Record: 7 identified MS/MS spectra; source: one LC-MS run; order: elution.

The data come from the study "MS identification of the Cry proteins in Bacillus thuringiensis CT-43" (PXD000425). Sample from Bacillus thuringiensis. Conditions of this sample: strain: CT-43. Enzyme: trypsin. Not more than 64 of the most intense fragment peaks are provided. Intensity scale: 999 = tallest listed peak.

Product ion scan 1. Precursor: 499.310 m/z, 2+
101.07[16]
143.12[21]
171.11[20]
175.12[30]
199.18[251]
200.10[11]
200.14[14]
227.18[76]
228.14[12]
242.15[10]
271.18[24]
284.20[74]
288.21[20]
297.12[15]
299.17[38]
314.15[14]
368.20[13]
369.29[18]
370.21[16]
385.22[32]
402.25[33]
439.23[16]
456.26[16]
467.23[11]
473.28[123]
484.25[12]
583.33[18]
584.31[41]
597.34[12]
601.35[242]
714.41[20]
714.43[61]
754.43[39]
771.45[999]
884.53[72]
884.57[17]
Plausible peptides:
1. LIGLQANIR [0.99]
Monoisotopic mass: 996.6080 Da; Bond coverage: 8 of 8; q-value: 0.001
Peak assignments: y1 = 175.12, y2 = 288.21, y3 = 402.25, y4 = 473.28, y5 = 601.35, y6 = 714.43, y7 = 771.45, y8 = 884.53, b2 = 227.18, b3 = 284.20, y2-17 = 271.18, y3-17 = 385.22, y4-17 = 456.26, y5-17 = 584.31, y7-17 = 754.43, a2 = 199.18, internal-IG-28 = 143.12, internal-IG = 171.11, internal-QA = 200.10, internal-NI-28 = 200.14, internal-NI = 228.14, internal-LQ = 242.15, internal-GLQ = 299.17, internal-QAN = 314.15, internal-GLQA = 370.21, immonium Q = 101.07

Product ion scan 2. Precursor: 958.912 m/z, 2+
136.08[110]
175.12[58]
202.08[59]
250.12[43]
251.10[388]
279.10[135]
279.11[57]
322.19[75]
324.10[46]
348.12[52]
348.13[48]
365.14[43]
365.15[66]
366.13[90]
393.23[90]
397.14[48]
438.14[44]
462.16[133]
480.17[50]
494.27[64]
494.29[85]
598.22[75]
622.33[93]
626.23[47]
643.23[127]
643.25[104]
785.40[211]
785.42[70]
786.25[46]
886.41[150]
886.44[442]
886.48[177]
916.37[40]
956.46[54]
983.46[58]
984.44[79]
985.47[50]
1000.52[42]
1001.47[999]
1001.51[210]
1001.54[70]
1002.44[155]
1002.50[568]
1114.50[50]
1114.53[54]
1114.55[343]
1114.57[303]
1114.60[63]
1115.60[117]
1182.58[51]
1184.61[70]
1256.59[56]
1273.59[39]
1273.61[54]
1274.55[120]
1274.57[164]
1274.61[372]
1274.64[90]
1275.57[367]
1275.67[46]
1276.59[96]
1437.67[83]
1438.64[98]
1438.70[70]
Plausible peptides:
1. DYSNYC[+57.0215]IDTYQTAFR [0.99]
Monoisotopic mass: 1915.8047 Da; Bond coverage: 13 of 14; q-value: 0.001
Peak assignments: y1 = 175.12, y2 = 322.19, y3 = 393.23, y4 = 494.27, y5 = 622.33, y6 = 785.40, y7 = 886.44, y8 = 1001.47, y9 = 1114.55, y10 = 1274.57, y11 = 1437.67, b2 = 279.10, b3 = 366.13, b4 = 480.17, b5 = 643.23, y8-18 = 983.46, y8-17 = 984.44, y10-18 = 1256.59, b3-18 = 348.12, b4-18 = 462.16, b6-17 = 786.25, a2 = 251.10, internal-SN = 202.08, immonium Y = 136.08

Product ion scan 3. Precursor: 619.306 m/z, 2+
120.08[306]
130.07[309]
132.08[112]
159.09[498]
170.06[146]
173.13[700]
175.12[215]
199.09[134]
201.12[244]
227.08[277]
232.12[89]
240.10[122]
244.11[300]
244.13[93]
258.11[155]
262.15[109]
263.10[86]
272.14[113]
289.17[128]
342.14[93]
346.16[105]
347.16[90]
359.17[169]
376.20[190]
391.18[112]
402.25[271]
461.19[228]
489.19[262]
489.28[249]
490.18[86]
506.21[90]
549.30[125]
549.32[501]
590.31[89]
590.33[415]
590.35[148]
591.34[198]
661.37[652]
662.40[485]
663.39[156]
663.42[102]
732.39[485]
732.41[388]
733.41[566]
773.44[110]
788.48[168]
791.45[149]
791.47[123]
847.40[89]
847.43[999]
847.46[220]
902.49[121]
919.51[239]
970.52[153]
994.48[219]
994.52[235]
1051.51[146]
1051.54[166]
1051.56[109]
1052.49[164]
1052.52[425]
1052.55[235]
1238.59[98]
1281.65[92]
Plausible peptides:
1. WGFDAATINSR [0.99]
Monoisotopic mass: 1236.5887 Da; Bond coverage: 10 of 10; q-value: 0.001
Peak assignments: y1 = 175.12, y2 = 262.15, y3 = 376.20, y4 = 489.28, y5 = 590.33, y6 = 661.37, y7 = 732.39, y8 = 847.43, y9 = 994.48, y10 = 1051.51, b2 = 244.11, b3 = 391.18, b4 = 506.21, y3-17 = 359.17, internal-AAT = 244.13, immonium F = 120.08, immonium W = 159.09

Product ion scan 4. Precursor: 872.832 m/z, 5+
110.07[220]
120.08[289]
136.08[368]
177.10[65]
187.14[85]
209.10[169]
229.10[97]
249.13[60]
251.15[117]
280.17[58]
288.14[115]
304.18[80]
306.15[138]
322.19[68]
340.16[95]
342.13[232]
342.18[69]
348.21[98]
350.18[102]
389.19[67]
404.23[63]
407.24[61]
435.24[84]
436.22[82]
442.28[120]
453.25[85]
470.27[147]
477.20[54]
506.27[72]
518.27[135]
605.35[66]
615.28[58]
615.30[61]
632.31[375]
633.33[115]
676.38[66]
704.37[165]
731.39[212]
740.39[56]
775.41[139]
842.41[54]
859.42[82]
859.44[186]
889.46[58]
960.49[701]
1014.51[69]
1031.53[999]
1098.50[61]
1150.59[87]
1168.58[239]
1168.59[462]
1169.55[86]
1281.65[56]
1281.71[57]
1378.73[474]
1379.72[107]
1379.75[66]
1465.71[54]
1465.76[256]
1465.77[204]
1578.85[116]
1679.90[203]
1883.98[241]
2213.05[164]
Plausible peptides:
1. KNNIYAANENGTM[+15.9949]IHLAPEDYTGFTISPIHATQVNNQTR [0.98]
Monoisotopic mass: 4359.0978 Da; Bond coverage: 20 of 38; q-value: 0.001
Peak assignments: y3 = 404.23, y4 = 518.27, y5 = 632.31, y6 = 731.39, y7 = 859.44, y8 = 960.49, y9 = 1031.53, y10 = 1168.58, y11 = 1281.65, y12 = 1378.73, y13 = 1465.76, y14 = 1578.85, y15 = 1679.90, y17 = 1883.98, b4 = 470.27, b5 = 633.33, b6 = 704.37, b7 = 775.41, b8 = 889.46, b20 = 2213.05, y5-17 = 615.28, y7-17 = 842.41, y9-17 = 1014.51, y10-18 = 1150.59, b3-17 = 340.16, b4-17 = 453.25, b8-18^2 = 436.22, b20-17^2 = 1098.50, a4 = 442.28, a5 = 605.35, a6 = 676.38, internal-HA = 209.10, internal-NN = 229.10, internal-FT = 249.13, internal-IH = 251.15, internal-YAA = 306.15, internal-HLA = 322.19, internal-PED = 342.13, internal-NNI = 342.18, internal-PIH = 348.21, internal-SPIH = 435.24, immonium H = 110.07, immonium F = 120.08, immonium Y = 136.08

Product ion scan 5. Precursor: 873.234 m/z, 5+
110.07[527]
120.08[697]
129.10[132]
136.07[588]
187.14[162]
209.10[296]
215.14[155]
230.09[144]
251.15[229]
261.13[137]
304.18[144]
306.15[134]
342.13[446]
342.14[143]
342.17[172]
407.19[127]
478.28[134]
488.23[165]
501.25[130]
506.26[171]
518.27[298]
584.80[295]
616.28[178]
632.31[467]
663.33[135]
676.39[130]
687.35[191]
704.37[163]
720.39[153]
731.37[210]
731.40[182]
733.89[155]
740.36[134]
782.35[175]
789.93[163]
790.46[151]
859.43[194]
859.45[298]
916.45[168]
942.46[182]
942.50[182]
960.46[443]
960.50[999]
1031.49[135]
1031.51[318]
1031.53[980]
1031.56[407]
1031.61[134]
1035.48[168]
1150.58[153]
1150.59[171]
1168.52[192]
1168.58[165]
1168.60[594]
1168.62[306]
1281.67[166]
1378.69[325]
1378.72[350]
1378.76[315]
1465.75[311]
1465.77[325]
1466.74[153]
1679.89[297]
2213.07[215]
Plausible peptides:
1. KNNIYAVHENGTM[+15.9949]IHLAPEDNTGFTISPIHATQVNNQTR [0.85]
Monoisotopic mass: 4361.1247 Da; Bond coverage: 14 of 38; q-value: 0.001
Peak assignments: y4 = 518.27, y5 = 632.31, y6 = 731.37, y7 = 859.43, y8 = 960.50, y9 = 1031.53, y10 = 1168.58, y10^2 = 584.80, y11 = 1281.67, y12 = 1378.72, y13 = 1465.75, y14^2 = 789.93, y15 = 1679.89, y17^2 = 942.50, b6 = 704.37, y4-17 = 501.25, y10-18 = 1150.58, b6-17 = 687.35, internal-HA = 209.10, internal-M[+15.9949]I = 261.13, internal-TGF = 306.15, internal-TGFT = 407.19, immonium H = 110.07, immonium F = 120.08, immonium Y = 136.07

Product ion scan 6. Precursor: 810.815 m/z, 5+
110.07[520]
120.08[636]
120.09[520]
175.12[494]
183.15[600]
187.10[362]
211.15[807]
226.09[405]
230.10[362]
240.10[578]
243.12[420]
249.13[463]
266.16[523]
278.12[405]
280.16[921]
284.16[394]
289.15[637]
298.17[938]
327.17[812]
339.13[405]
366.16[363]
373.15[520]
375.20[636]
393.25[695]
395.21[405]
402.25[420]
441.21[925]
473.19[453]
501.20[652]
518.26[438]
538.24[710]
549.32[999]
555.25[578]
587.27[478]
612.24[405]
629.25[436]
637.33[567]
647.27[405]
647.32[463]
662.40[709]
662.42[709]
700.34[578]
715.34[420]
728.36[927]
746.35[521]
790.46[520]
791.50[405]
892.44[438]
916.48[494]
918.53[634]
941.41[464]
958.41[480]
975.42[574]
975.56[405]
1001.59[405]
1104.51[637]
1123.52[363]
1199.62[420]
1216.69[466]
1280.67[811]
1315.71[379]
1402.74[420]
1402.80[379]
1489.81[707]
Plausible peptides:
1. EFNQQVDNFLNPTQNPVPLSITSSVNTM[+15.9949]QQLFLNR [0.90]
Monoisotopic mass: 4048.9953 Da; Bond coverage: 9 of 34; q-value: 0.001
Peak assignments: y1 = 175.12, y3 = 402.25, y4 = 549.32, y5 = 662.40, y6 = 790.46, y7 = 918.53, b5 = 647.27, b6 = 746.35, b8 = 975.42, y11-64 = 1315.71, y12-64 = 1402.74, b3-18 = 373.15, b4-18 = 501.20, b8-17 = 958.41, a2 = 249.13, internal-PTQ = 327.17, internal-NPTQ = 441.21, internal-PTQNPV = 637.33

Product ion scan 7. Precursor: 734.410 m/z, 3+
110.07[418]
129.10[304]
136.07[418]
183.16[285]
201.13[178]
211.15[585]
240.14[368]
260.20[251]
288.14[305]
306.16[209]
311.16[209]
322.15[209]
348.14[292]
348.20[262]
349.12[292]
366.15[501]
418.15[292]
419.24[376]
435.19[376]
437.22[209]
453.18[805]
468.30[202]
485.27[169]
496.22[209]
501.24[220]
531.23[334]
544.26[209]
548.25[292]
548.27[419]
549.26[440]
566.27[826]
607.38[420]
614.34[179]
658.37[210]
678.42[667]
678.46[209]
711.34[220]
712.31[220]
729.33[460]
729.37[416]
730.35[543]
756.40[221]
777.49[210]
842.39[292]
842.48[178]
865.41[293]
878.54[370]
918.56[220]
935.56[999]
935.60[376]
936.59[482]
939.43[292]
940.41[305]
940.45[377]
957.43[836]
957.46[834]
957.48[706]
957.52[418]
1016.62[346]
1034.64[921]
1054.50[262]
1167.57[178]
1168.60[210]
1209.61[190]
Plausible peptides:
1. NNHSLYLDPIVGTVASFLLK [0.99]
Monoisotopic mass: 2200.1892 Da; Bond coverage: 13 of 19; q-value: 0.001
Peak assignments: y2 = 260.20, y5 = 607.38, y6 = 678.42, y7 = 777.49, y8 = 878.54, y9 = 935.56, y10 = 1034.64, b3 = 366.15, b4 = 453.18, b5 = 566.27, b6 = 729.33, b8 = 957.43, b9 = 1054.50, b10 = 1167.57, y1-18 = 129.10, y10-18 = 1016.62, b3-18 = 348.14, b3-17 = 349.12, b5-18 = 548.27, b6-17 = 712.31, b8-18 = 939.43, b8-17 = 940.41, immonium H = 110.07